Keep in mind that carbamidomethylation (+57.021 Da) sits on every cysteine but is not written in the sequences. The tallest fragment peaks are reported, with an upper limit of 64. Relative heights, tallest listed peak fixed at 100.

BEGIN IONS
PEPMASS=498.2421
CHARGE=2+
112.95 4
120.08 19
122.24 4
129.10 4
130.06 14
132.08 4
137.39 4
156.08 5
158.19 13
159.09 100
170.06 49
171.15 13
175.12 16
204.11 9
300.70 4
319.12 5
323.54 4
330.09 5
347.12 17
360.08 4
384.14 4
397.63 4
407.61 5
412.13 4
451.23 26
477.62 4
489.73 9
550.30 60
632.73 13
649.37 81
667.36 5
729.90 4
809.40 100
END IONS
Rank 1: WCVVFER
Confidence in the match: 0.99
Modifications: only the fixed ones; Calculated mass: 994.4695 Da; Precursor error: +0.2 ppm; Share of listed intensity explained: 70%; Protein: CWF19-like protein 1 (CWF19L1, Q69YN2); Measured neutral mass: 994.470 Da; Order taken from the database: F5-E6
Matched peaks: 120.08 imm. F; 159.09 imm. W; 175.12 y(1); 319.12 a(2); 347.12 b(2); 451.23 y(3); 489.73 parent-NH3²⁺; 550.30 y(4); 649.37 y(5); 809.40 y(6)

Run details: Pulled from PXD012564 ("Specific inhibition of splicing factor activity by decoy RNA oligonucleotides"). Species sampled: Homo sapiens. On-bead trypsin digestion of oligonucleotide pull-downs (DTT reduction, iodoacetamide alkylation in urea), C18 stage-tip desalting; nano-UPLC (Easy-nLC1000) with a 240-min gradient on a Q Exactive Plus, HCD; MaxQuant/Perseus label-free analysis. Conditions of this sample: strain: HEK293; material: nuclear extract; extract: biotinylated RNA oligonucleotide pull-down. Proteolytic enzyme: trypsin. Where isotope peaks gave a fragment's charge, it was converted to its singly charged m/z.